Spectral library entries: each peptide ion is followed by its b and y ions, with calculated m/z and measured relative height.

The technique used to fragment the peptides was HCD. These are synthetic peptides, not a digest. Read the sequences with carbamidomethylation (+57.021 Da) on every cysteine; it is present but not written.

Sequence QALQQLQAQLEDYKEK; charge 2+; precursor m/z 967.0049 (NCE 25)
200.103/33 <b2>;
276.155/33 <y2>;
313.187/50 <b3>;
404.250/33 <y3>;
441.246/50 <b4>;
567.314/67 <y4>;
569.304/33 <b5>;
682.341/33 <y5>;
682.388/33 <b6>;
746.886/17 <y12 2+>;
810.447/33 <b7>;
810.915/50 <y13 2+>;
811.383/33 <y6>;
867.457/100 <y14 2+>;
881.484/33 <b8>;
893.952/17 <b15 2+>;
902.976/33 <y15 2+>;
924.467/67 <y7>;
1052.526/50 <y8>;
1123.563/100 <y9>;
1251.622/100 <y10>;
1364.706/83 <y11>;
1366.696/17 <b12>;
1492.764/67 <y12>;
1620.823/33 <y13>

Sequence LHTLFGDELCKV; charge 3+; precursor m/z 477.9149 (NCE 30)
118.086/33 <y1>;
246.181/59 <y2>;
251.150/45 <b2>;
260.152/14 <y4 2+>;
352.198/46 <b3>;
406.212/100 <y3>;
465.282/45 <b4>;
519.296/66 <y4>;
612.350/31 <b5>;
648.339/30 <y5>;
669.372/17 <b6>;
763.365/14 <y6>;
784.399/25 <b7>;
820.387/19 <y7>;
913.441/33 <b8>

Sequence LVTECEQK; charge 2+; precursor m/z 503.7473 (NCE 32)
147.113/4 <y1>;
213.160/28 <b2>;
275.171/7 <y2>;
397.671/4 <y6 2+>;
404.214/5 <y3>;
564.245/20 <y4>;
693.287/10 <y5>;
794.335/100 <y6>;
893.403/13 <y7>

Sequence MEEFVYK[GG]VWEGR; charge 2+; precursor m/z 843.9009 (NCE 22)
232.140/31 <y2>;
261.090/12 <b2>;
361.183/18 <y3>;
390.133/18 <b3>;
537.201/18 <b4>;
547.262/48 <y4>;
636.270/37 <b5>;
646.331/24 <y5>;
713.859/34 <y10 2+>;
799.333/21 <b6>;
888.469/41 <y6>;
1041.471/32 <b7>;
1051.532/100 <y7>;
1140.539/31 <b8>;
1150.600/37 <y8>;
1455.661/20 <b10>